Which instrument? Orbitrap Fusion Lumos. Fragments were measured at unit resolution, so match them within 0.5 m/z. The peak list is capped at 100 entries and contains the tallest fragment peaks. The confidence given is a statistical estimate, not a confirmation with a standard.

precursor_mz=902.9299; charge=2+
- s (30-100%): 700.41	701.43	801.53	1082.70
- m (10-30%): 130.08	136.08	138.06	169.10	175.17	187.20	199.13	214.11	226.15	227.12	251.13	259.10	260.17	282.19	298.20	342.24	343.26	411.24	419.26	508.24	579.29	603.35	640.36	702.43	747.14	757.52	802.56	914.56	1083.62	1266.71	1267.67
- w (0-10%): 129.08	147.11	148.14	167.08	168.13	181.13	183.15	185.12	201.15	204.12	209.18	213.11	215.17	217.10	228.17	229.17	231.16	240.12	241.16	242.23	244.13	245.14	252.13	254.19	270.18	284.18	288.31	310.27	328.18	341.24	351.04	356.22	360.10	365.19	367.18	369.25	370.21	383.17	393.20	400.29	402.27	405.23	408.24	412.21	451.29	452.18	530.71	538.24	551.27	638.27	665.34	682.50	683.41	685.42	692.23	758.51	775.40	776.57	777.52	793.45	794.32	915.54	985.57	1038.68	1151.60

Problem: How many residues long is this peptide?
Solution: The peptide is 16 residues long.

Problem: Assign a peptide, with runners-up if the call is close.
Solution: LTPEDS(ph)PALTPPSPFR (prob. 85%); or LT(ph)PEDSPALTPPSPFR (prob. 15%)

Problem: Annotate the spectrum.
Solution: 175.17 [y1] | 187.20 [a2] | 215.17 [b2] | 284.18 [a3] | 402.27 [y3-NH3] | 419.26 [y3] | 538.24 [b5-H2O] | 603.35 [y5] | 682.50 [y6-H2O] | 700.41 [y6] | 701.43 [y6 isotope] | 793.45 [b8-H3PO4] | 801.53 [y7] | 802.56 [y7 isotope] | 914.56 [y8] | 915.54 [y8 isotope] | 985.57 [y9] | 1082.70 [y10] | 1151.60 [y11-H3PO4] | 1266.71 [y12-H3PO4] | 1267.67 [y12-H3PO4 isotope]